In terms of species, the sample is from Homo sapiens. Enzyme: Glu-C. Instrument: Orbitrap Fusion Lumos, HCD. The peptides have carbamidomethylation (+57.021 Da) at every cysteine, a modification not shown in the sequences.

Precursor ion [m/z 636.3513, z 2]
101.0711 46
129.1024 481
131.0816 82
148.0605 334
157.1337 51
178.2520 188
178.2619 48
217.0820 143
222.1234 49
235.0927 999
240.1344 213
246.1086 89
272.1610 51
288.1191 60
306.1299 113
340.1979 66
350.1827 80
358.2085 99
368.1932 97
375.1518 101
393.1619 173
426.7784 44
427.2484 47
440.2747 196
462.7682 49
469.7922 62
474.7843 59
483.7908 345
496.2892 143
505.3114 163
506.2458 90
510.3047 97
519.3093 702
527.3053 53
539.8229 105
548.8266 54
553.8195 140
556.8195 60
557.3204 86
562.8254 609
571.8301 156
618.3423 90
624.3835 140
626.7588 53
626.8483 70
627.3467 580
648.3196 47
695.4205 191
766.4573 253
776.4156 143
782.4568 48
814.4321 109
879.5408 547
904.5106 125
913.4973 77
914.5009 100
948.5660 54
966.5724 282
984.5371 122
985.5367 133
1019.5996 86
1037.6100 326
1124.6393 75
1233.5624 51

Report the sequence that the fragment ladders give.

The precursor's neutral mass is 1270.688 Da, given m/z 636.3513 and charge 2+.

y series from the C-terminal end, starting value H2O + H+ (19.018):
y1 148.0605: +129.0427 = E
y2 235.0927: +87.0322 = S
y3 306.1299: +71.0372 = A
y4 393.1619: +87.0320 = S
y5 506.2458: +113.0839 = L/I
y7 648.3196: +142.0738 = perhaps A + A
y8 776.4156: +128.0960 = K
y9 904.5106: +128.0950 = K
Beyond the last y ion, up to the whole peptide (MH+): 367.18 = an open gap

The b series is read from the N-terminus and starts from a proton (1.007):
b? 240.1344: +239.1271 = an open gap
b? 368.1932: +128.0588 = Q
b? 496.2892: +128.0960 = K
b? 624.3835: +128.0943 = K
b? 695.4205: +71.0370 = A
b? 766.4573: +71.0368 = A
b? 879.5408: +113.0835 = L/I
b? 966.5724: +87.0316 = S
b? 1037.6100: +71.0376 = A
b? 1124.6393: +87.0293 = S
(MH+ - H2O) less the final b ion: 129.05 = E

Partial sequence: [239.1271]QKKAALSASE. Leu and Ile weigh the same, so both are written L.

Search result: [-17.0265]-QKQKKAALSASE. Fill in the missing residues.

239.1271 = [-17.0265]-QK (calculated 239.127)
The peptide's calculated mass is 1270.688 Da.

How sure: 0.99
Assignments: y1 148.0605; y2 235.0927; y3 306.1299; y4 393.1619; y5 506.2458; y7 648.3196; y8 776.4156; y9 904.5106; b2 240.1344; b3 368.1932; b4 496.2892; b5 624.3835; b6 695.4205; b7 766.4573; b8 879.5408; b8^2 440.2747; b9 966.5724; b9^2 483.7908; b10 1037.6100; b10^2 519.3093; b11 1124.6393; b11^2 562.8254; y2-H2O 217.0820; y3-H2O 288.1191; y4-H2O 375.1518; y11-H2O^2 571.8301; b2-H2O 222.1234; b3-H2O 350.1827; b9-H2O 948.5660; b9-H2O^2 474.7843; b10-H2O 1019.5996; b10-H2O^2 510.3047; b11-H2O^2 553.8195; a3 340.1979; precursor-H2O^2 627.3467; int. SAS 246.1086; int. ALS 272.1610; immonium Q 101.0711